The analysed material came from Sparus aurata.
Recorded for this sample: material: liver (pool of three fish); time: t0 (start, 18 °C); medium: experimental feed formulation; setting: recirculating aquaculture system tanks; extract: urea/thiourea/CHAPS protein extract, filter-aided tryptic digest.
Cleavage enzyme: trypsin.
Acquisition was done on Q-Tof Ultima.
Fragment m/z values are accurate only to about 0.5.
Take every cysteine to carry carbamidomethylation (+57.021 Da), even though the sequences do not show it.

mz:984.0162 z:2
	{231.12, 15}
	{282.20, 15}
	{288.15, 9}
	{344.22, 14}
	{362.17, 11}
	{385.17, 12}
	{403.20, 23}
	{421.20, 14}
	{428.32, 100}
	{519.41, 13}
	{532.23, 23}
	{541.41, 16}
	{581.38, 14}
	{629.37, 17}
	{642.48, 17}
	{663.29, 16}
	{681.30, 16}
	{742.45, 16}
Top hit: DGFTEMVGDLIFTIPAIK (strong, 90%)
Precursor error: +2.9 ppm | Bonds covered: 5 of 17 | Measured neutral mass: 1966.018 Da | Order taken from the database: D1-T4, E5-M6, V7-F12, P15-K18
Peak assignments: 403.20: b4-H2O, 421.20: b4, 428.32: y4, 532.23: b5-H2O, 541.41: y5, 642.48: y6, 663.29: b6-H2O, 681.30: b6